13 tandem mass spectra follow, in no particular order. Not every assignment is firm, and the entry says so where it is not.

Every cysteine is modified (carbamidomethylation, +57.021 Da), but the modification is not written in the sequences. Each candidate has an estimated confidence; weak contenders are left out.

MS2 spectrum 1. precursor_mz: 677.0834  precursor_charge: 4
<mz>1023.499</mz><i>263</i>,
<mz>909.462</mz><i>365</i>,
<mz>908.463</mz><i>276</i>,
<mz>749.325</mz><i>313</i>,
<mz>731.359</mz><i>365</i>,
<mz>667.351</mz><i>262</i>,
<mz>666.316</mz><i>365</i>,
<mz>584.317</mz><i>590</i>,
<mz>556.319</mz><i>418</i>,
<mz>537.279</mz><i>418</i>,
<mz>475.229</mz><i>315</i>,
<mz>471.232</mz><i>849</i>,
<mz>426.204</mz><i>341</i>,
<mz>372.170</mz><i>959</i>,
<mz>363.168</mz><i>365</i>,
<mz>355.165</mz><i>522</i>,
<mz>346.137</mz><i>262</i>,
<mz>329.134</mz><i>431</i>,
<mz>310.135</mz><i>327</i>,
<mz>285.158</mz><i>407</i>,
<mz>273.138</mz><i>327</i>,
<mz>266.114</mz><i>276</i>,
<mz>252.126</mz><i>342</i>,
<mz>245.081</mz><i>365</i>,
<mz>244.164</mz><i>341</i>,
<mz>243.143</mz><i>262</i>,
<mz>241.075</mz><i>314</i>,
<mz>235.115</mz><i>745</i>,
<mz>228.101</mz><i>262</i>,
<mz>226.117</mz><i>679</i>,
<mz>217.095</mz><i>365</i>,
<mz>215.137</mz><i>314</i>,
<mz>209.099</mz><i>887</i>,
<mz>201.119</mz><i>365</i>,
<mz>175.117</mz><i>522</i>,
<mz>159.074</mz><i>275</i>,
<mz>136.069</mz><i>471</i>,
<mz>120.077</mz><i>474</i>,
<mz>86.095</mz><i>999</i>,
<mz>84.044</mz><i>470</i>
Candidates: {"AHYVLM(+15.99)NVEAPQEAIDELETNFR": "90%"}
Formula: C118H181N31O40S; Matched intensity: 37%; Bond coverage: 8 of 22; Measured neutral mass: 2704.304 Da
Explained peaks:
| m/z | ion |
|---|---|
| 84.044 | imm E-H2O |
| 86.095 | imm L/I |
| 175.117 | y1 |
| 363.168 | TNF internal |
| 372.170 | b3 |
| 471.232 | b4 |
| 537.279 | y4 |
| 584.317 | b5 |
| 666.316 | y5 |
| 667.351 | b6-CH4SO |
| 731.359 | b6 |
| 908.463 | y7 |

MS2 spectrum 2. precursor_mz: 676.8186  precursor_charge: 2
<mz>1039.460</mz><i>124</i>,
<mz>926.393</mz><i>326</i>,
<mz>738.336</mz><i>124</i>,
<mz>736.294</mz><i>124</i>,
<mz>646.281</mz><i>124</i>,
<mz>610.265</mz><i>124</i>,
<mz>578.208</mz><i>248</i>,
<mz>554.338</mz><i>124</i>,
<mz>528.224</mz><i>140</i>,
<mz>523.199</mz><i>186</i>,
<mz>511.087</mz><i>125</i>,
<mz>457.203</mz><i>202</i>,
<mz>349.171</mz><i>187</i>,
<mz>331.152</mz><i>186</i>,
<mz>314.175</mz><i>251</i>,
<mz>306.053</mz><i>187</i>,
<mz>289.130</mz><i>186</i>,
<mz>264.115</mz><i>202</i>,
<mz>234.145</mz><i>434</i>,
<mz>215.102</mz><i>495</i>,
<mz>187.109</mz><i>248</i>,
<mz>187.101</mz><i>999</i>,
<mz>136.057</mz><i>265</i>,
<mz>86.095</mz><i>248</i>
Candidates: {"DVVIGMGACTDSK": "90%"}
Formula: C54H93N15O21S2; Matched intensity: 34%; Bond coverage: 4 of 12; Measured neutral mass: 1351.623 Da
Explained peaks:
| m/z | ion |
|---|---|
| 86.095 | imm L/I |
| 187.109 | a2 |
| 215.102 | b2 |
| 234.145 | y2 |
| 314.175 | b3 |
| 349.171 | y3 |
| 1039.460 | y10 |

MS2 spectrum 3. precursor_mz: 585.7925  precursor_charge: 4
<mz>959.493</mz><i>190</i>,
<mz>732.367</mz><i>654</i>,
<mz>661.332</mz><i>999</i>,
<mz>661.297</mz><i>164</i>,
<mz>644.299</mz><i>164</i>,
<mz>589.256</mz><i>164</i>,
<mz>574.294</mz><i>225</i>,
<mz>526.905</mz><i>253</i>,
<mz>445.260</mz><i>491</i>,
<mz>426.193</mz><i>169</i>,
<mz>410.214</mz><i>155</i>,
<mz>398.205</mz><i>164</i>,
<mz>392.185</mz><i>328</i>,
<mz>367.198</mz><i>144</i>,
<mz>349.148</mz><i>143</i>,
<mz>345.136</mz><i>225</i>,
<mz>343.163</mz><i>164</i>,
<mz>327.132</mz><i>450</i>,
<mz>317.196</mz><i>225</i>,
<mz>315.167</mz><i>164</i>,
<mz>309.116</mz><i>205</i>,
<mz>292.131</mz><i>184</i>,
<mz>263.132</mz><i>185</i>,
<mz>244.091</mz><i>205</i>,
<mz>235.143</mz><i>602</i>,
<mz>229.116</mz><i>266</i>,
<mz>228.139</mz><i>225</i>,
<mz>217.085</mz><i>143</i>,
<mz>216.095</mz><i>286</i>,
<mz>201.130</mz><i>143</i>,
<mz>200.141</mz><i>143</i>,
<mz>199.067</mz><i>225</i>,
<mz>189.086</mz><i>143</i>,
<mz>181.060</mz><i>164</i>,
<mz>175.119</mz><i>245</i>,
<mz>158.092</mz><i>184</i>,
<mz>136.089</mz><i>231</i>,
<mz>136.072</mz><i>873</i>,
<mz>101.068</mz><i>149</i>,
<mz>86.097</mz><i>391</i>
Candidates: {"YVESQVYQGVVENLASEQAAR": "90%"}
Formula: C101H158N28O36; Matched intensity: 51%; Bond coverage: 8 of 20; Measured neutral mass: 2339.141 Da
Explained peaks:
| m/z | ion |
|---|---|
| 86.097 | imm L/I |
| 158.092 | y1-NH3 |
| 175.119 | y1 |
| 217.085 | ES internal |
| 235.143 | a2 |
| 292.131 | YQ internal |
| 315.167 | SQV internal |
| 317.196 | y3 |
| 343.163 | VEN internal |
| 392.185 | b3 |
| 445.260 | y4 |
| 574.294 | y5 |
| 589.256 | b5-H2O |
| 644.299 | y6-NH3 |
| 661.332 | y6 |
| 732.367 | y7 |
| 959.493 | y9 |

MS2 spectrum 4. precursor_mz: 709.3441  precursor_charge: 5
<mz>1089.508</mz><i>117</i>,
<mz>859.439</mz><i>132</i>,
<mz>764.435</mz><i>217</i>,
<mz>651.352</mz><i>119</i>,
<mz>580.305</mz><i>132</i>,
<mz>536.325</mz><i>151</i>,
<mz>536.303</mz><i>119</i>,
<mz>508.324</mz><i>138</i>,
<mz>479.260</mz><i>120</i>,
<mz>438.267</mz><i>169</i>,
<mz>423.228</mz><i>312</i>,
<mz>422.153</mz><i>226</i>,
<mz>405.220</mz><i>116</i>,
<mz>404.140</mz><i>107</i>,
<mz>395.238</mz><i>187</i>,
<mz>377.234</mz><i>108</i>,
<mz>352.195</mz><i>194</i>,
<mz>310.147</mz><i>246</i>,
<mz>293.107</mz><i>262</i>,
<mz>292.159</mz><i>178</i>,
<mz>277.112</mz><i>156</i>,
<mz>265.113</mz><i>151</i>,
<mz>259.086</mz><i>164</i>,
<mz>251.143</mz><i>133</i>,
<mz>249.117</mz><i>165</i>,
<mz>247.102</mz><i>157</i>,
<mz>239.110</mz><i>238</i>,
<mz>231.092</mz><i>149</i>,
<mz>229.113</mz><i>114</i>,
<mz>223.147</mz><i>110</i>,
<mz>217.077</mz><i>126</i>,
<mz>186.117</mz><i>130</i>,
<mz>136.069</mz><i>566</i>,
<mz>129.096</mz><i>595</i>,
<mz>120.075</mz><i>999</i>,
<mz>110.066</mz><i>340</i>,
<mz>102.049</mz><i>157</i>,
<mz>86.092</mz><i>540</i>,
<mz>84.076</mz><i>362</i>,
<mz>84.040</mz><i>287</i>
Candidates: {"IATHILDYQDEGKVEFFEGNFTEYEEYKK": "60%"}
Measured neutral mass: 3541.684 Da
Explained peaks:
| m/z | ion |
|---|---|
| 395.238 | a4 |
| 405.220 | b4-H2O |
| 423.228 | b4 |
| 438.267 | y3 |
| 508.324 | a5 |
| 536.325 | b5 |
| 764.435 | b7 |
| 1089.508 | y8 |

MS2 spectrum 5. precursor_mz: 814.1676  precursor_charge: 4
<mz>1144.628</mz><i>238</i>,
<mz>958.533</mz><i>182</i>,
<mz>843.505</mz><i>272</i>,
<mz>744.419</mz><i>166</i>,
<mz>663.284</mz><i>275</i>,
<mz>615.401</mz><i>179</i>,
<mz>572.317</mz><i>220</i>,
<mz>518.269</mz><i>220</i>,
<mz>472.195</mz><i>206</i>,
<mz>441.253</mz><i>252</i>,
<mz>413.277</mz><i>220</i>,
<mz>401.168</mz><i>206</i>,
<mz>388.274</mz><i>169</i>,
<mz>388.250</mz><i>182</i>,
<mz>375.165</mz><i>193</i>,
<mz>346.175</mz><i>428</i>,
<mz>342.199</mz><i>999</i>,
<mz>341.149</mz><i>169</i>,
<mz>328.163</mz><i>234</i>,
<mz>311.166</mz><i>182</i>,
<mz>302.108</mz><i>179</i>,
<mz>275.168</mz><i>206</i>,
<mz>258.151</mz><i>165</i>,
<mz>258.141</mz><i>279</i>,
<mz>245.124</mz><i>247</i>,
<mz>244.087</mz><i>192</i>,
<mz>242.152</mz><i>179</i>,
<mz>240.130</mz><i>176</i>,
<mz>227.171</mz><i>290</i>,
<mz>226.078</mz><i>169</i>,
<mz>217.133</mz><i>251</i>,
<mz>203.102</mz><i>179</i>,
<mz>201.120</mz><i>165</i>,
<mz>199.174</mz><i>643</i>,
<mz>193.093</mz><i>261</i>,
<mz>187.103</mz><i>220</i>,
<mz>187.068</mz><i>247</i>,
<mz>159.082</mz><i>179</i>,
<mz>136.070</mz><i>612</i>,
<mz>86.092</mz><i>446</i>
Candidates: {"LLDVPFTMADATTLTEAGYVGEDVENIIQK": "60%"}
Measured neutral mass: 3252.641 Da
Explained peaks:
| m/z | ion |
|---|---|
| 227.171 | b2 |
| 258.141 | y2-NH3 |
| 275.168 | y2 |
| 328.163 | PFT-H2O internal |
| 342.199 | b3 |
| 346.175 | PFT internal |
| 388.250 | y3 |
| 744.419 | y6 |
| 843.505 | y7 |
| 958.533 | y8 |

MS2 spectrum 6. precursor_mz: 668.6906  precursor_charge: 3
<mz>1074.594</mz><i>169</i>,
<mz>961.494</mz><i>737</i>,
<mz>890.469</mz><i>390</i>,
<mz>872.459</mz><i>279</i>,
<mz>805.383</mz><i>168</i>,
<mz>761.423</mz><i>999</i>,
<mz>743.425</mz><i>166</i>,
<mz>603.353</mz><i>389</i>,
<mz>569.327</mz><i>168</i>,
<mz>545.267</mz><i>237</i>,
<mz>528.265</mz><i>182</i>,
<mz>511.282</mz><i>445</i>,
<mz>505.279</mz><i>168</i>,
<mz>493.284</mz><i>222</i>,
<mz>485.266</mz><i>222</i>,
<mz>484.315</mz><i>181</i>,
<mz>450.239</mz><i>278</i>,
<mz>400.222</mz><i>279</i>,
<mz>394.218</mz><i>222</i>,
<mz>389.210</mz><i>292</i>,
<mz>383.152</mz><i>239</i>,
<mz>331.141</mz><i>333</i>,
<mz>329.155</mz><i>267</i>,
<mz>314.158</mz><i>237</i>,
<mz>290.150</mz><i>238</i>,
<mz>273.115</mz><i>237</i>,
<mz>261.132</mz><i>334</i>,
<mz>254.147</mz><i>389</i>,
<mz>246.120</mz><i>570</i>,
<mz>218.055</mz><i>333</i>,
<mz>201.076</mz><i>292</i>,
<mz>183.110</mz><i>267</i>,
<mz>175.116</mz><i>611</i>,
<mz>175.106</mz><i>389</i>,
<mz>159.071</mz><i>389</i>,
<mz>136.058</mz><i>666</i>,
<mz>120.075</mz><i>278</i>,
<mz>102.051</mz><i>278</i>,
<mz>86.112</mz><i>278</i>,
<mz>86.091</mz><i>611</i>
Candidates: {"ASASLVLAGCIAEGTTIVDR": "90%"}
Formula: C84H146N24O30S; Matched intensity: 37%; Bond coverage: 8 of 19; Measured neutral mass: 2003.050 Da
Explained peaks:
| m/z | ion |
|---|---|
| 175.116 | y1 |
| 290.150 | y2 |
| 389.210 | y3 |
| 485.266 | y4-NH3 |
| 511.282 | b6-H2O |
| 603.353 | y5 |
| 743.425 | y7-H2O |
| 761.423 | y7 |
| 872.459 | y8-H2O |
| 890.469 | y8 |
| 961.494 | y9 |
| 1074.594 | y10 |

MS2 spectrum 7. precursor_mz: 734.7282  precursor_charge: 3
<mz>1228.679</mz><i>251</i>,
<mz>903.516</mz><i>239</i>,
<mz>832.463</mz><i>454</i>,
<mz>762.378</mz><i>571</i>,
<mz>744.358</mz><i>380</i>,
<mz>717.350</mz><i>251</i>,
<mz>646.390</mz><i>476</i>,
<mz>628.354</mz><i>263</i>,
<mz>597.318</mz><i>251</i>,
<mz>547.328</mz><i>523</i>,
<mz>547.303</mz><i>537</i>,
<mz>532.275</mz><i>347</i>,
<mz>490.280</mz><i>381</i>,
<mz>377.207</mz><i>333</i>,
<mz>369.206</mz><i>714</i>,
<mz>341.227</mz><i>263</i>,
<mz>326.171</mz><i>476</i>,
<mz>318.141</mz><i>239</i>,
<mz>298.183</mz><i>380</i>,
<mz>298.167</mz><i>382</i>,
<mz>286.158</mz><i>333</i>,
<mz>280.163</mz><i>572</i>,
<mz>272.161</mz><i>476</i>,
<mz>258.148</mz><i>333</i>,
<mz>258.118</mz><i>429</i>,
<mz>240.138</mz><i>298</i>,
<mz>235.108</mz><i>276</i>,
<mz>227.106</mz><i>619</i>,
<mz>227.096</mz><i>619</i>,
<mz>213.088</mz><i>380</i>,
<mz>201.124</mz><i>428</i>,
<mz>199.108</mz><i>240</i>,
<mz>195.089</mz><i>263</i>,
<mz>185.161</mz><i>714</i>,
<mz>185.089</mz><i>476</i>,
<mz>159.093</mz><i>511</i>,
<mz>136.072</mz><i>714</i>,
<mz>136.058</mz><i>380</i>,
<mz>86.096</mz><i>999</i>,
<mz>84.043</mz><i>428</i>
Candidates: {"VIPSIAYTEPEVAWVGLTEK": "90%"}
Formula: C103H160N22O31; Matched intensity: 29%; Bond coverage: 7 of 19; Measured neutral mass: 2201.163 Da
Explained peaks:
| m/z | ion |
|---|---|
| 86.096 | imm L/I |
| 159.093 | imm W |
| 258.148 | y2-H2O |
| 272.161 | SIA internal |
| 377.207 | y3 |
| 490.280 | y4 |
| 547.303 | y5 |
| 646.390 | y6 |
| 832.463 | y7 |
| 903.516 | y8 |
| 1228.679 | y11 |

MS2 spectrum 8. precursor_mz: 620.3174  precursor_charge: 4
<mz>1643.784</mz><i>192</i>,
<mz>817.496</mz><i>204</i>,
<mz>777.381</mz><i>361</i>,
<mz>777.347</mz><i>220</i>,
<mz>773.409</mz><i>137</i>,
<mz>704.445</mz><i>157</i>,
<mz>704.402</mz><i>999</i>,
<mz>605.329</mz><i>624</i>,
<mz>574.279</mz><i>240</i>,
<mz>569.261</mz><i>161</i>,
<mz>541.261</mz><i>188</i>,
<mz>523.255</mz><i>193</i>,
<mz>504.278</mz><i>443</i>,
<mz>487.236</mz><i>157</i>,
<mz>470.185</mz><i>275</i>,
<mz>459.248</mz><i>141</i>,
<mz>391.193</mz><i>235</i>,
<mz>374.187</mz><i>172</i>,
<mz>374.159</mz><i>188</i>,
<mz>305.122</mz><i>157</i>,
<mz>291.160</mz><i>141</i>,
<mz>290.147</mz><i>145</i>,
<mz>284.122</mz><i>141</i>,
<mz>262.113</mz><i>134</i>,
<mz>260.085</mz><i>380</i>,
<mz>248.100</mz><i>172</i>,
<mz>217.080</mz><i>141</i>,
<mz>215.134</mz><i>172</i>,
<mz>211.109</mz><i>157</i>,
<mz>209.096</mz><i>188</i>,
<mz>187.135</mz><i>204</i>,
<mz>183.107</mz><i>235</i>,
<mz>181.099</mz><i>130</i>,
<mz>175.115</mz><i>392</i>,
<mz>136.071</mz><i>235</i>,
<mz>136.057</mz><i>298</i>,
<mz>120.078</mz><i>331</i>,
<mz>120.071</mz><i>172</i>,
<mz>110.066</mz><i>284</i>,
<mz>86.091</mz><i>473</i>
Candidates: {"(-17.03)-QVSDGVAHIHASFNNTIVTITDR": "90%"}
Formula: C107H168N32O36; Matched intensity: 41%; Bond coverage: 9 of 22; Measured neutral mass: 2477.240 Da
Explained peaks:
| m/z | ion |
|---|---|
| 120.078 | imm F |
| 211.109 | b2 |
| 290.147 | y2 |
| 391.193 | y3 |
| 459.248 | AHIH internal |
| 470.185 | b5 |
| 504.278 | y4 |
| 541.261 | b11-NH3^2 |
| 569.261 | b6 |
| 605.329 | y5 |
| 704.402 | y6 |
| 777.347 | b8 |
| 1643.784 | b16-H2O |

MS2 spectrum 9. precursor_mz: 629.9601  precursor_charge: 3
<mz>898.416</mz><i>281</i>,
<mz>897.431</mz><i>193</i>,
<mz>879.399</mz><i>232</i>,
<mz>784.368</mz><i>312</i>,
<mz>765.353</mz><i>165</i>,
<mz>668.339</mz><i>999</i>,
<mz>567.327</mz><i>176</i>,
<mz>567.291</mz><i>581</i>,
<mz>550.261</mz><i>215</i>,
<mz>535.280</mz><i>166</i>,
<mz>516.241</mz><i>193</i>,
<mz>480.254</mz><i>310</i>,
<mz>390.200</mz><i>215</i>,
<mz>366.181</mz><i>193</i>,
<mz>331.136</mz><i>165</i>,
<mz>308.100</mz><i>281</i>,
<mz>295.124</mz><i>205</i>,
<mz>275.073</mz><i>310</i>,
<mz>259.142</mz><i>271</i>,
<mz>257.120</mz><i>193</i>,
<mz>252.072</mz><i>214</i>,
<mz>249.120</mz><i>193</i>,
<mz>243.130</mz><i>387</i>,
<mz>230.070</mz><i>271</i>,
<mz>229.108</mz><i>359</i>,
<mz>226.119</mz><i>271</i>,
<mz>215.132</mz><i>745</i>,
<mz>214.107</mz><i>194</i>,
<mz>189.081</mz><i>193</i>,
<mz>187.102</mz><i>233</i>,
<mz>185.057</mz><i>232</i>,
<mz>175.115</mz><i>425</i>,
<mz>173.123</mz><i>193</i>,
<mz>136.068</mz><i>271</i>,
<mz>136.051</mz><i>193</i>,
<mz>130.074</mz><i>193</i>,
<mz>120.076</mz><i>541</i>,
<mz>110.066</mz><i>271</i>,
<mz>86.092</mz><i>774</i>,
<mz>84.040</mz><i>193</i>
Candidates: {"LEFCNLDVNDTSGFTR": "90%"}
Formula: C80H122N22O29S; Matched intensity: 30%; Bond coverage: 5 of 15; Measured neutral mass: 1886.858 Da
Explained peaks:
| m/z | ion |
|---|---|
| 130.074 | y2-NH3^2 |
| 243.130 | b2 |
| 259.142 | y2-NH3 |
| 390.200 | b3 |
| 480.254 | y4 |
| 550.261 | y5-NH3 |
| 567.291 | y5 |
| 668.339 | y6 |
| 765.353 | y7-H2O |
| 879.399 | y8-H2O |

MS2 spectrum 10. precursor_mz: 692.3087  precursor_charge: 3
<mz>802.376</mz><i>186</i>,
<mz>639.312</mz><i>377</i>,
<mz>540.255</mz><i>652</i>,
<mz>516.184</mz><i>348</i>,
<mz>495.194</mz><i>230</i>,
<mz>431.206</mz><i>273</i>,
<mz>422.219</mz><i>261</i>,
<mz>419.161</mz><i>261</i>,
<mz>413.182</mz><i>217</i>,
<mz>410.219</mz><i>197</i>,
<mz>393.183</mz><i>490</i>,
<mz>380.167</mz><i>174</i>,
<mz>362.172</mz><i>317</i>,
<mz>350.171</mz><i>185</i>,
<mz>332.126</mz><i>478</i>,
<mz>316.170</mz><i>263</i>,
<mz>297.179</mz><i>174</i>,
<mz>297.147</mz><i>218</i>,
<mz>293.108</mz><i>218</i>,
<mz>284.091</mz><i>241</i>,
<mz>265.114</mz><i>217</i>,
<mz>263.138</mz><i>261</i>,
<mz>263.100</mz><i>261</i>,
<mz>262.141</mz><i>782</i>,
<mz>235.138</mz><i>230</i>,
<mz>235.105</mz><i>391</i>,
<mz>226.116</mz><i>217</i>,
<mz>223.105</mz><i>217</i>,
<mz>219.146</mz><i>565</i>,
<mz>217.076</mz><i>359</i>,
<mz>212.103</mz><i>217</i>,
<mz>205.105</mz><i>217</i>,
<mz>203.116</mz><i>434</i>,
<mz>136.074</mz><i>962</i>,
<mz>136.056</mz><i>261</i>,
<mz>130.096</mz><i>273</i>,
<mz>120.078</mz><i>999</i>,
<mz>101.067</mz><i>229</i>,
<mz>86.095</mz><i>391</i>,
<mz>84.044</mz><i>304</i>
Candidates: {"FVDFSYVDGNEYVFMDK": "90%"}
Formula: C97H131N19O30S; Matched intensity: 43%; Bond coverage: 6 of 16; Measured neutral mass: 2073.904 Da
Explained peaks:
| m/z | ion |
|---|---|
| 84.044 | imm E-H2O |
| 120.078 | imm F |
| 136.074 | imm Y |
| 219.146 | a2 |
| 262.141 | y2 |
| 350.171 | SYV internal |
| 362.172 | b3 |
| 393.183 | y3 |
| 540.255 | y4 |
| 639.312 | y5 |
| 802.376 | y6 |

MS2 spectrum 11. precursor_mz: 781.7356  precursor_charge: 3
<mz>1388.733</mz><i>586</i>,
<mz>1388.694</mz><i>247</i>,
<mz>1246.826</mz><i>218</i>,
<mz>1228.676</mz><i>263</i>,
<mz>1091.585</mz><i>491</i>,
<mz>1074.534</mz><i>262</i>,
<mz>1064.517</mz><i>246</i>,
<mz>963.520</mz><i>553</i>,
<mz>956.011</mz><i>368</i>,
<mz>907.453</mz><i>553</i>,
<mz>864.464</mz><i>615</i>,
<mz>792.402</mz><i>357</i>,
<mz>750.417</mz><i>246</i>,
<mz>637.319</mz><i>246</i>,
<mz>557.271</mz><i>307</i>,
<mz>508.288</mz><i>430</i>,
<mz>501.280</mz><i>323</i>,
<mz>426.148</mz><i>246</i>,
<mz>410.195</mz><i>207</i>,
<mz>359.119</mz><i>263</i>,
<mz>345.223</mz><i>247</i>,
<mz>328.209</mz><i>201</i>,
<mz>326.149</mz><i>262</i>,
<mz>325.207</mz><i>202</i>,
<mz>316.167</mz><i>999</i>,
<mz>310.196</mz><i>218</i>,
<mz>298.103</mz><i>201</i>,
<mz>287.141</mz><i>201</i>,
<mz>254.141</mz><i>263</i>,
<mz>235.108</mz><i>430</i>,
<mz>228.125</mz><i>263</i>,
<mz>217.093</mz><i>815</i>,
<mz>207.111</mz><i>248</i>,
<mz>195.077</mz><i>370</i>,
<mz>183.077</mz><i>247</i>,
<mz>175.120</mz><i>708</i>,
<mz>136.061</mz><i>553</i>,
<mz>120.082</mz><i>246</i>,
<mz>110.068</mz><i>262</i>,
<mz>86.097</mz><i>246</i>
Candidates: {"FSVVPPGTGICHQVNLEYLGR": "99%"}
Formula: C105H163N29O30S; Matched intensity: 46%; Bond coverage: 11 of 20; Measured neutral mass: 2342.185 Da
Explained peaks:
| m/z | ion |
|---|---|
| 86.097 | imm L/I |
| 120.082 | imm F |
| 175.120 | y1 |
| 207.111 | a2 |
| 235.108 | b2 |
| 316.167 | b3-H2O |
| 345.223 | y3 |
| 508.288 | y4 |
| 637.319 | y5 |
| 750.417 | y6 |
| 864.464 | y7 |
| 907.453 | y16^2 |
| 963.520 | y8 |
| 1091.585 | y9 |
| 1388.694 | y11 |

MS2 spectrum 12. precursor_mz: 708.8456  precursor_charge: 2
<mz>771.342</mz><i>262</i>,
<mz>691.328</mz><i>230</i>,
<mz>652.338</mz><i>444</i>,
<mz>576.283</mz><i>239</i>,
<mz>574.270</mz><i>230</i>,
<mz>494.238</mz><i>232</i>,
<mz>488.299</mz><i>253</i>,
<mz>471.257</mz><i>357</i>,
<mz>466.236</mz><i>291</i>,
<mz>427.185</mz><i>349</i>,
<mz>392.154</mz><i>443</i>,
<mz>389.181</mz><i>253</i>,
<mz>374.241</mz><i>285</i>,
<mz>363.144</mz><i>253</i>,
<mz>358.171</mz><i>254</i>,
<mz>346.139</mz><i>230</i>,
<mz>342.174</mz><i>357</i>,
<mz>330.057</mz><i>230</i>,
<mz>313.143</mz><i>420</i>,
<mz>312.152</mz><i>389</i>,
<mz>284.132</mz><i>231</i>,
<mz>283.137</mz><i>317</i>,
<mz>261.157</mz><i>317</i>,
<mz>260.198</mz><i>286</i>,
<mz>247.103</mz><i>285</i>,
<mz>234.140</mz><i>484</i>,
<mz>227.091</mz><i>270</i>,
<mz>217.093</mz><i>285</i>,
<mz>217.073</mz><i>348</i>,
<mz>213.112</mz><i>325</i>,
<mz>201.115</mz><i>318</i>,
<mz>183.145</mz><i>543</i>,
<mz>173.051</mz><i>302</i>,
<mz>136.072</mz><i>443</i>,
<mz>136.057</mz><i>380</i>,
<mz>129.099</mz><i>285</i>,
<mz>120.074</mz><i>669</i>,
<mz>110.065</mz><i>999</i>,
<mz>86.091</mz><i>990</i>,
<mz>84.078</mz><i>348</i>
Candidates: {"GDADFIFYNNLK": "60%"}
Measured neutral mass: 1415.677 Da
Explained peaks:
| m/z | ion |
|---|---|
| 260.198 | y2 |
| 374.241 | y3 |
| 471.257 | y4-NH3 |

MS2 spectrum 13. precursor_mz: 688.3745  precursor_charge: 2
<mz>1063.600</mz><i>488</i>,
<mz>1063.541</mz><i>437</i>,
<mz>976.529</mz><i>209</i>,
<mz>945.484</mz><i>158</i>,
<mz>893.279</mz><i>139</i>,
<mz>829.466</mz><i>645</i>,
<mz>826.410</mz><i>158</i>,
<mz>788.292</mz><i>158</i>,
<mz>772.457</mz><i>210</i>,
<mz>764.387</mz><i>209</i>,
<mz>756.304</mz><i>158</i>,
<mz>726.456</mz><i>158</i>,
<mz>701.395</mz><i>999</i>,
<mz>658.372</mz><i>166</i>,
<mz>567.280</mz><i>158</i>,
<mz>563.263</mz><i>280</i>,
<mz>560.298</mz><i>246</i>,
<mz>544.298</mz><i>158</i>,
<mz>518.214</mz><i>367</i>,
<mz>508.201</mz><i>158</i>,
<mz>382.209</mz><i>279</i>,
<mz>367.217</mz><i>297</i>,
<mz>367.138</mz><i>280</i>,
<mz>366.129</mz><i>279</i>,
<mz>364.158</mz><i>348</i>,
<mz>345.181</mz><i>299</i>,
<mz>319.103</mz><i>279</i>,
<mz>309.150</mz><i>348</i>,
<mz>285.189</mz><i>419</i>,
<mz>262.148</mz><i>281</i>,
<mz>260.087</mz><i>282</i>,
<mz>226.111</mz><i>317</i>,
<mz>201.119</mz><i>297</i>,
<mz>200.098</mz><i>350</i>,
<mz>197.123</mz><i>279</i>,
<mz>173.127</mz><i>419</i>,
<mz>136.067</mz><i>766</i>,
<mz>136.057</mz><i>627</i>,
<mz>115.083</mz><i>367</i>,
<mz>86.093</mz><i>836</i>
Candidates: {"AAGLSFGAPQTLSR": "90%"}
Formula: C60H98N18O19; Matched intensity: 21%; Bond coverage: 5 of 13; Measured neutral mass: 1374.734 Da
Explained peaks:
| m/z | ion |
|---|---|
| 262.148 | y2 |
| 382.209 | b5-H2O |
| 701.395 | y6 |
| 829.466 | y8 |
| 976.529 | y9 |
| 1063.541 | y10 |

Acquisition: Source species: Klebsiella pneumoniae. Phosphoproteomics of bacteria using a phosphopeptide enrichment protocol designed to identify over 1000 phosphopeptides from a single bacterial sample, used to define serine/threonine phosphorylation motifs. Proteolysis: trypsin. Instrument = TripleTOF 5600.